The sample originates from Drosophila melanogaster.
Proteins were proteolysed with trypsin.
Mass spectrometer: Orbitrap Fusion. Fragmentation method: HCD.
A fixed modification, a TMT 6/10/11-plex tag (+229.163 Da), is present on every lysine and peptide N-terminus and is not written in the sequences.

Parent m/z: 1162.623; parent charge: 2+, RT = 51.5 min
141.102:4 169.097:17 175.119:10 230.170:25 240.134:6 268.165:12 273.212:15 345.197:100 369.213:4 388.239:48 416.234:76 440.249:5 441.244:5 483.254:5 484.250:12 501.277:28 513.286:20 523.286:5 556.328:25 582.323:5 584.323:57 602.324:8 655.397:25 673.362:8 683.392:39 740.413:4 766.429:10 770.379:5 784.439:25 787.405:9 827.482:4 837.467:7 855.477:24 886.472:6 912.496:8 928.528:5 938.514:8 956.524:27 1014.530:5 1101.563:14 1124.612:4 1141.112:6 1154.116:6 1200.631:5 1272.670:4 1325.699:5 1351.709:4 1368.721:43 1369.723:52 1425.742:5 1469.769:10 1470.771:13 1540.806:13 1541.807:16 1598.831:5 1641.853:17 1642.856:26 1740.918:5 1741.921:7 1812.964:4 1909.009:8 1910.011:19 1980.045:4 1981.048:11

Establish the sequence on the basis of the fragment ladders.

The precursor at m/z 1162.623 with charge 2+ has a neutral mass of 2323.231 Da.

From the C-terminus, the y series, with water plus one proton (19.018) as its origin:
y1 175.119: +156.101 = R
y 501.277: +326.158 = an unread stretch
y 602.324: +101.047 = T
y 673.362: +71.038 = A
y 787.405: +114.043 = N
y 886.472: +99.067 = V
y 1014.530: +128.058 = Q
y 1101.563: +87.033 = S
y 1200.631: +99.068 = V
y 1368.721: +168.090 = a gap consistent with A + P
y 1469.769: +101.048 = T
y 1540.806: +71.037 = A
y 1641.853: +101.047 = T
y 1740.918: +99.065 = V
y 1909.009: +168.091 = a gap consistent with A + P
y 1980.045: +71.036 = A
From the last y ion to the intact peptide (MH+): 344.19 = D with the terminal +229.16

b series (read from the N-terminus; start 1.007, a proton):
b1 345.197: +344.190 = D with the terminal +229.16
b2 416.234: +71.037 = A
b3 513.286: +97.052 = P
b4 584.323: +71.037 = A
b5 683.392: +99.069 = V
b6 784.439: +101.047 = T
b7 855.477: +71.038 = A
b8 956.524: +101.047 = T
b10 1124.612: +168.088 = a gap consistent with A + P

Partial sequence: DAPAVTAT{168.088}VSQVNAT{326.158}R.

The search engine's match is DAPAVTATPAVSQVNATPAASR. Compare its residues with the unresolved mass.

168.088: PA, 168.090 by calculation
326.158: PAAS, 326.159 by calculation
Its calculated mass is 2323.233 Da, and the precursor gives 2323.231.

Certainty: very high
Fragment ions: b1 = 345.20, b2 = 416.23, b4 = 584.32, y14 M+1 = 1369.72, a2 = 388.24, y14 = 1368.72, b5 = 683.39, y5 = 501.28, b8 = 956.52, y17 M+1 = 1642.86, a5 = 655.40, a4 = 556.33, b6 = 784.44, tag ion = 230.17, b7 = 855.48, b3 = 513.29, y17 = 1641.85, int(AP) = 169.10, y16 M+1 = 1541.81, y11 = 1101.56, y15 M+1 = 1470.77, y16 = 1540.81, y5-NH3 = 484.25, int(PAV) = 268.17, b6-H2O = 766.43, y1 = 175.12, y15 = 1469.77, y8 = 787.41, y20 = 1909.01, y7 = 673.36, b8-H2O = 938.51, y6 = 602.32, y18 M+1 = 1741.92, b7-H2O = 837.47, prec-NH3++ = 1154.12, int(APA) = 240.13, y9 = 886.47, y8-NH3 = 770.38, int(PAVSQV) = 582.32, int(PAVSQ) = 483.25, int(PAVTA) = 440.25, a8 = 928.53, y18 = 1740.92, y12 = 1200.63, y10 = 1014.53, int(AP-CO) = 141.10, y21 = 1980.05, a7 = 827.48, int(PAVT) = 369.21, b10 = 1124.61